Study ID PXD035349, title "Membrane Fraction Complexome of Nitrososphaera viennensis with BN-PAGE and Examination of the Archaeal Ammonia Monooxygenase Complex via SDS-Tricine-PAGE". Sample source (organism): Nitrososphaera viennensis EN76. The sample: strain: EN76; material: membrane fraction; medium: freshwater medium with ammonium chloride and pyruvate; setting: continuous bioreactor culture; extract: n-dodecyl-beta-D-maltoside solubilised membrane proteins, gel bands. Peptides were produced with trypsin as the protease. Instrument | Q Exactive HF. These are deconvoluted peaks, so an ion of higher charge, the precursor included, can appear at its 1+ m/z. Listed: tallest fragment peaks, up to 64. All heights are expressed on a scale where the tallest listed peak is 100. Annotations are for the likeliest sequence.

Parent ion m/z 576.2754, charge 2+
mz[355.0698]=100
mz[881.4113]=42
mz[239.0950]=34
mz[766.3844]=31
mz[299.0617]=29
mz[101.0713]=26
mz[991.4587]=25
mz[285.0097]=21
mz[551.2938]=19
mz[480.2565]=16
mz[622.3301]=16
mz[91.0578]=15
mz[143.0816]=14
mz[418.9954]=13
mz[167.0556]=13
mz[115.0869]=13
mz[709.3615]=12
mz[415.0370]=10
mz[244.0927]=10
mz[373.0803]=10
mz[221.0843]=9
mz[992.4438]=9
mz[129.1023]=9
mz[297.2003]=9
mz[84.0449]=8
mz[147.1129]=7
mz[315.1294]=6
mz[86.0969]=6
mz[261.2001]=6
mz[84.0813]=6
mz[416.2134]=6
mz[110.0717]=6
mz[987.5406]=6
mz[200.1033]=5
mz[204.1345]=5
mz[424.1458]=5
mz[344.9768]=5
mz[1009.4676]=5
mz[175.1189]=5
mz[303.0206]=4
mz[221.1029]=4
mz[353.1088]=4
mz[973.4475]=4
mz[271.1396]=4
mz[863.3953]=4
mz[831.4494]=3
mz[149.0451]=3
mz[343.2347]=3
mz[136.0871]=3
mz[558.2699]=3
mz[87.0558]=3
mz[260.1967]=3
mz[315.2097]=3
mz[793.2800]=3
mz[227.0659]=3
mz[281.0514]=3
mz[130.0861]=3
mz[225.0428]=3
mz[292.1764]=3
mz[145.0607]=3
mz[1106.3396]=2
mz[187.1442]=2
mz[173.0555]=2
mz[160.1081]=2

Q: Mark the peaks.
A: 175.12 y1 +R | 480.26 y4 +GTF | 551.29 y5 +A | 622.33 y6 +A | 709.36 y7 +S | 766.38 y8 +G | 881.41 y9 +D | 1009.47 y10 +Q | 143.08 b2 +AA | 271.14 b3 +Q | 863.40 y9-18 | 991.46 y10-18 | 992.44 y10-17 | 115.09 a2 | 200.10 int. AAG | 315.13 int. AQD | 84.04 Imm-Q-17 | 101.07 Imm-Q

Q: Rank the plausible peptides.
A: {"AAQDGSAAGTFR": 0.99}

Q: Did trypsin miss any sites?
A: It has none.